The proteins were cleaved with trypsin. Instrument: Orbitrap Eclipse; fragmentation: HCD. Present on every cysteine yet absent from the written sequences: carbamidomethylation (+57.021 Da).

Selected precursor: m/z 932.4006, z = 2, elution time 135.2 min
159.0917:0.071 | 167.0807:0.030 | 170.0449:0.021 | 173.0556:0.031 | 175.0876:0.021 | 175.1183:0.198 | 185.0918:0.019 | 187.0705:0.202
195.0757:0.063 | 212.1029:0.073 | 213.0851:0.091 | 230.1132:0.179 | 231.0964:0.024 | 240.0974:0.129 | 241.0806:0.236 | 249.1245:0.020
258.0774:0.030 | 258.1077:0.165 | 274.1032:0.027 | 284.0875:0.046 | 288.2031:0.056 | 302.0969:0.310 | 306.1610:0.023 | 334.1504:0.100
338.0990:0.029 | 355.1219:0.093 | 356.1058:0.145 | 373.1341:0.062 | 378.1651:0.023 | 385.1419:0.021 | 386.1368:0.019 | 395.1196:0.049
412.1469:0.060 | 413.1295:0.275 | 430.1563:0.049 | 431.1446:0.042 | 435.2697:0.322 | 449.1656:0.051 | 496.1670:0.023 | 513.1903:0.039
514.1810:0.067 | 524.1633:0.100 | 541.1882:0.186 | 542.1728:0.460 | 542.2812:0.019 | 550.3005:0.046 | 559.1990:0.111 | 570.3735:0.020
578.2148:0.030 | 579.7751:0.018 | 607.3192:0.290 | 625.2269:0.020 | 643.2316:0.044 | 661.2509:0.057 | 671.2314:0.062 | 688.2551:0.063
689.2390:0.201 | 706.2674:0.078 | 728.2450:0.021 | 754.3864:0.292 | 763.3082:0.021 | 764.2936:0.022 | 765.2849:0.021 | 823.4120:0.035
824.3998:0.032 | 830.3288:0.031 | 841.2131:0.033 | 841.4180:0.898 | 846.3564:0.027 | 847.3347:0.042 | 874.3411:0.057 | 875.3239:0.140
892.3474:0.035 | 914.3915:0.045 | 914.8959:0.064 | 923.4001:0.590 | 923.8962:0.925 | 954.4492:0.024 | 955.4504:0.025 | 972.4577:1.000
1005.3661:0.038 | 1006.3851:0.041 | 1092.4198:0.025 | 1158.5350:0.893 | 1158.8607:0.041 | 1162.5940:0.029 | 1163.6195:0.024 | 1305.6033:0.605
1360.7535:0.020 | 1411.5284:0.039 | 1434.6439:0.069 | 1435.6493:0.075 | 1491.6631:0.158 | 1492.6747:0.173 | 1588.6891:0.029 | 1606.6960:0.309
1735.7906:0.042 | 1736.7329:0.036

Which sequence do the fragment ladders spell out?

The precursor sits at m/z 932.4006 with charge 2+, so the neutral mass is 1862.787 Da.

Series: y; read from: C-terminus; start: water plus a proton (19.018):
y1 175.1183: +156.1005 = R
y2 288.2031: +113.0848 = L/I
y3 435.2697: +147.0666 = F
y4 550.3005: +115.0308 = D
y5 607.3192: +57.0187 = G
y6 754.3864: +147.0672 = F
y7 841.4180: +87.0316 = S
y8 972.4577: +131.0397 = M
y9 1158.5350: +186.0773 = W
y10 1305.6033: +147.0683 = F
y11 1434.6439: +129.0406 = E
y12 1491.6631: +57.0192 = G
y13 1606.6960: +115.0329 = D
The whole peptide (MH+) lies 257.10 above the last y ion, matching possibly A + W, or C(+57.02) + P, or E + Q (order not shown)

Starting from a proton (1.007), the b series reads from the N-terminus:
b2 258.1077: +257.1004 = possibly A + W, or C(+57.02) + P, or E + Q (order not shown)
b3 373.1341: +115.0264 = D
b4 430.1563: +57.0222 = G
b5 559.1990: +129.0427 = E
b6 706.2674: +147.0684 = F
b7 892.3474: +186.0800 = W

That gives {257.1004}DGEFWMSFGDFLR; these steps do not settle the rest. Mass does not tell L from I, so L stands for either.

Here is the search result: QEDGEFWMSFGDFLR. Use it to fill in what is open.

- QE: calculated 257.101, observed 257.1004
The peptide's calculated mass is 1862.793 Da.

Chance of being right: 99%
Assignments: 159.0917: imm. W, 173.0556: internal DG, 175.1183: y1, 187.0705: internal GE, 230.1132: a2, 240.0974: b2-H2O, 241.0806: b2-NH3, 258.1077: b2, 284.0875: internal EDG-H2O, 288.2031: y2, 302.0969: internal EDG, 355.1219: b3-H2O, 356.1058: b3-NH3, 373.1341: b3, 412.1469: b4-H2O, 413.1295: b4-NH3, 430.1563: b4, 435.2697: y3, 449.1656: internal DGEF, 541.1882: b5-H2O, 542.1728: b5-NH3, 550.3005: y4, 559.1990: b5, 579.7751: y9++, 607.3192: y5, 688.2551: b6-H2O, 689.2390: b6-NH3, 706.2674: b6, 754.3864: y6, 823.4120: y7-H2O, 824.3998: y7-NH3, 841.4180: y7, 874.3411: b7-H2O, 875.3239: b7-NH3, 892.3474: b7, 923.4001: p-H2O++, 923.8962: p-NH3++, 954.4492: y8-H2O, 955.4504: y8-H2O isotope, 972.4577: y8, 1005.3661: b8-H2O, 1158.5350: y9, 1305.6033: y10, 1411.5284: b12-H2O, 1434.6439: y11, 1435.6493: y11 isotope, 1491.6631: y12, 1492.6747: y12 isotope, 1588.6891: y13-H2O, 1606.6960: y13